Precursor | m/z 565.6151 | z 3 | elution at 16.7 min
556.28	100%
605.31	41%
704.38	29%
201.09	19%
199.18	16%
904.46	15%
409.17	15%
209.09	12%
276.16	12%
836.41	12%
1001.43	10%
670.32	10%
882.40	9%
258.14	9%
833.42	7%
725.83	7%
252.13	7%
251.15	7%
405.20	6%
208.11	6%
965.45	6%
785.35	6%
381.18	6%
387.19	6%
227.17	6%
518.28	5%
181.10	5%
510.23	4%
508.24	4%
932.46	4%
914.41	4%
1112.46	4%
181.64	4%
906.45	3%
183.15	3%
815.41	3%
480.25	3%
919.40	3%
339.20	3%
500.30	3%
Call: IIEPIQSEGGDNHASK
Match probability: 90%
Modified residues: none
Chemical formula: C71H115N21O27
Calculated mass: 1693.8271 Da
Matched intensity: 37%
Cleavages seen: 5 of 15
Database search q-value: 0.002
Source protein: 4-aminobutyrate aminotransferase (UGA1, P17649)
Taxon: Saccharomyces cerevisiae
Specificity: one end was not made by the enzyme
Residues the ladder does not order: P4-Q6, S7-E8, G9-D11, N12-K16
Identified fragments:
556.28	100% y5
605.31	41% ?
704.38	29% ?
201.09	19% ?
199.18	16% a2
904.46	15% ?
409.17	15% ?
209.09	12% ?
276.16	12% ?
836.41	12% ?
1001.43	10% y10
670.32	10% y13(2+)
882.40	9% ?
258.14	9% ?
833.42	7% ?
725.83	7% y14-H2O(2+)
252.13	7% ?
251.15	7% ?
405.20	6% ?
208.11	6% ?
965.45	6% ?
785.35	6% y8
381.18	6% ?
387.19	6% ?
227.17	6% b2
518.28	5% ?
181.10	5% ?
510.23	4% ?
508.24	4% ?
932.46	4% ?
914.41	4% ?
1112.46	4% y11-NH3
181.64	4% ?
906.45	3% ?
183.15	3% ?
815.41	3% ?
480.25	3% ?
919.40	3% ?
339.20	3% int. PIQ
500.30	3% ?

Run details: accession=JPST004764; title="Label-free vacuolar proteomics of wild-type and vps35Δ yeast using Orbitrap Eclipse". Sample source (organism): Saccharomyces cerevisiae. For digestion, trypsin was used. Note that the data were acquired on Orbitrap Eclipse with HCD fragmentation.